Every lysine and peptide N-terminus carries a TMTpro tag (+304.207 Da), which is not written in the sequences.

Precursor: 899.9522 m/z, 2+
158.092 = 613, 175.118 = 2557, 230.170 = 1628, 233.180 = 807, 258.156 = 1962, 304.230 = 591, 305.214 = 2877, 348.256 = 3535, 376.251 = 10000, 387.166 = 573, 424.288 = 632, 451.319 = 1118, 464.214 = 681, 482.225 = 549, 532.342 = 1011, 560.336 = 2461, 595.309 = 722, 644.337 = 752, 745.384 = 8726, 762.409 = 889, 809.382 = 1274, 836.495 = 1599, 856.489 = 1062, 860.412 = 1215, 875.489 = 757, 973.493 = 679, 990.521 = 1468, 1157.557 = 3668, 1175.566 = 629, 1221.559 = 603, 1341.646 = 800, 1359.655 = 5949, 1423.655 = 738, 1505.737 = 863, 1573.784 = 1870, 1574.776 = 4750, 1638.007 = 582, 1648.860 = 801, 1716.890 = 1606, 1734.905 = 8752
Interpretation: APSW(+15.99)IDTGLSEM(+15.99)R
Confidence in the match: strong, 90%
Other contenders: -
Modifications: oxidation on W4 and oxidation on M12
Calculated monoisotopic mass: 1797.8892 Da
Precursor mass error: +0.4 ppm
Bond coverage: 6 of 12
Organism: Mus musculus
Order taken from the database: P2-S3, T7-M12
Ions assigned:
m/z 158.092: y1-NH3+
m/z 175.118: y1+
m/z 258.156: y2-CH4SO+
m/z 305.214: tag ion
m/z 348.256: a1+
m/z 376.251: b1+
m/z 387.166: internal PSW(+15.99)
m/z 532.342: a3+
m/z 560.336: b3+
m/z 644.337: y6-CH4SO+
m/z 745.384: y7-CH4SO+
m/z 762.409: b4+
m/z 809.382: y7+
m/z 860.412: y8-CH4SO+
m/z 875.489: b5+
m/z 973.493: y9-CH4SO+
m/z 990.521: b6+
m/z 1175.566: y10-CH4SO+
m/z 1221.559: y10-H2O+
m/z 1359.655: y12-CH4SO+
m/z 1423.655: y12+

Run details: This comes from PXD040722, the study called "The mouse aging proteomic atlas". The sample comes from Mus musculus. Sample conditions: strain: C57BL/6J; genotype: wild type; mixed in run: ages 6, 15, 24 and 30 months. The proteins were cleaved with trypsin. Measurements were performed with Orbitrap Fusion Lumos as the instrument.